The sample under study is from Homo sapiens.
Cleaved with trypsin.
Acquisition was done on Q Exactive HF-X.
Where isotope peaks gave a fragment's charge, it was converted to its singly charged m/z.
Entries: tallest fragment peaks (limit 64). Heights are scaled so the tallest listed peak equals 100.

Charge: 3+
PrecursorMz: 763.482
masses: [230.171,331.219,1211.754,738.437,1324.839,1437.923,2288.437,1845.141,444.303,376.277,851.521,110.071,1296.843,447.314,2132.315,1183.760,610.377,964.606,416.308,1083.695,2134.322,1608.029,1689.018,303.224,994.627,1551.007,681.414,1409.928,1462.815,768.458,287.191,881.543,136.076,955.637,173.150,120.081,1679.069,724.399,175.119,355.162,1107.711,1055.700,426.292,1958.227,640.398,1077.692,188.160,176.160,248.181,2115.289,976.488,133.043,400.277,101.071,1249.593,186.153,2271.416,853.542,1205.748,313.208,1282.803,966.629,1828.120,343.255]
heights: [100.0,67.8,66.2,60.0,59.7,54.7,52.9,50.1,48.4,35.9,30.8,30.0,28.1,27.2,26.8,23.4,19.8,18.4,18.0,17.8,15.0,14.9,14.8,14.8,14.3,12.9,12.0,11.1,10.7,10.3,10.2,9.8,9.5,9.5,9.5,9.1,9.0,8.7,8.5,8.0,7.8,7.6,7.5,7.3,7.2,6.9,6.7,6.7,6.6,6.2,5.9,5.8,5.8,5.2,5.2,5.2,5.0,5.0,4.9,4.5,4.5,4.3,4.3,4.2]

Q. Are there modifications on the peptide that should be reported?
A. Yes. Modification entry: a TMT 6/10/11-plex tag on the N-terminus, a TMT 6/10/11-plex tag on K5 and a TMT 6/10/11-plex tag on K15.

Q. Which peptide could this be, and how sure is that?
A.
1. (+229.16)-TIPGK(+229.16)QQLLIGAYAK(+229.16), probability 99%

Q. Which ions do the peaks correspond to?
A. 376.277 y1+; 447.314 y2+; 610.377 y3+; 681.414 y4+; 738.437 y5+; 851.521 y6+; 964.606 y7+; 1077.692 y8+; 1205.748 y9+; 1845.141 y13+; 1958.227 y14+; 331.219 b1+; 444.303 b2+; 955.637 b5+; 1083.695 b6+; 1211.754 b7+; 1324.839 b8+; 1437.923 b9+; 1551.007 b10+; 1608.029 b11+; 1679.069 b12+; 1828.120 y13-NH3+; 426.292 b2-H2O+; 303.224 a1+; 416.308 a2+; 1055.700 a6+; 1183.760 a7+; 1296.843 a8+; 1409.928 a9+; 2288.437 p+; 640.398 internal-PGK(+229.16)Q; 768.458 internal-PGK(+229.16)QQ; 881.543 internal-PGK(+229.16)QQL; 101.071 imm(Q); 136.076 imm(Y); 230.171 tag ion

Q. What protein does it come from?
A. T-complex protein 1 subunit eta (CCT7, Q99832), residues 426 to 440.

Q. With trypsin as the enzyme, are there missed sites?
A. After K5; 1 in total.

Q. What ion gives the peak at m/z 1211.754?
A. The signal at m/z 1211.754 corresponds to b7+, namely the first 7 residues (TIPGKQQ), charge 1+.

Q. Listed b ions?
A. b1, b2, b5, b6, b7, b8, b9, b10, b11 and b12.